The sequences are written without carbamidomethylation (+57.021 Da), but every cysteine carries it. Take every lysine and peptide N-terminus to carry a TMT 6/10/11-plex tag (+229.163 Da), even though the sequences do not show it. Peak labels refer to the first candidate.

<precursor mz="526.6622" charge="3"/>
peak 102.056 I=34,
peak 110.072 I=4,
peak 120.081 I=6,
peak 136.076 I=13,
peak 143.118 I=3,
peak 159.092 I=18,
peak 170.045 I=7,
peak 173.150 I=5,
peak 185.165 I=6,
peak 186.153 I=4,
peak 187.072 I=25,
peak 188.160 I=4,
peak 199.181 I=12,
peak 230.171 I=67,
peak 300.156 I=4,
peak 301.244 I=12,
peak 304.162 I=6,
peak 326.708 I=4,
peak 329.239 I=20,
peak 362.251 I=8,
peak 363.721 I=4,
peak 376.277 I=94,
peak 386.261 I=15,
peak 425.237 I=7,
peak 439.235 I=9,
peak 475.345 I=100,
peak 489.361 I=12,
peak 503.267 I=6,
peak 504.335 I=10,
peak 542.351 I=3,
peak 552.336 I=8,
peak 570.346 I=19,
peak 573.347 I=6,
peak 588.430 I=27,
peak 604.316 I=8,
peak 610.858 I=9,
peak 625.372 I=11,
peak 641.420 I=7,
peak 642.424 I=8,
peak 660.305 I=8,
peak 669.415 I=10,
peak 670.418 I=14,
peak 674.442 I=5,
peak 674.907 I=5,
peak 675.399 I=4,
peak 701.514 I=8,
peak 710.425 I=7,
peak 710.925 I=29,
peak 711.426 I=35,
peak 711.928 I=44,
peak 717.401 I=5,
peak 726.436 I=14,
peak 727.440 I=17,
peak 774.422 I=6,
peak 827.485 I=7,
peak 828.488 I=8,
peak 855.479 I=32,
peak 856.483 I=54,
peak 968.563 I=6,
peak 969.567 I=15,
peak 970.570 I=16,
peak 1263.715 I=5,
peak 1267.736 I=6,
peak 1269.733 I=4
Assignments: 376.28 = y1 +K; 475.35 = y2 +V; 588.43 = y3 +I; 701.51 = y4 +L; 625.37 = y10++; 329.24 = b1 +V; 386.26 = b2 +G; 570.35 = b4 +PS; 669.42 = b5 +V; 726.44 = b6 +G; 552.34 = b4-H2O; 301.24 = a1; 542.35 = a4; 641.42 = a5; 230.17 = whole tag
Rank 1: VGPSVGELIVK with a sodium ion in place of a proton (+21.982 Da) (unlocalised), probability 0.90
Neutral mass: 1576.965 Da

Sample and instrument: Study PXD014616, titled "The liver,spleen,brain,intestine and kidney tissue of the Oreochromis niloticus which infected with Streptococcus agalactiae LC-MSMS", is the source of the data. Source species: Oreochromis niloticus niloticus. Recorded for this sample: fraction: 5. Digestion protease: trypsin. Which instrument and fragmentation? Q Exactive and HCD.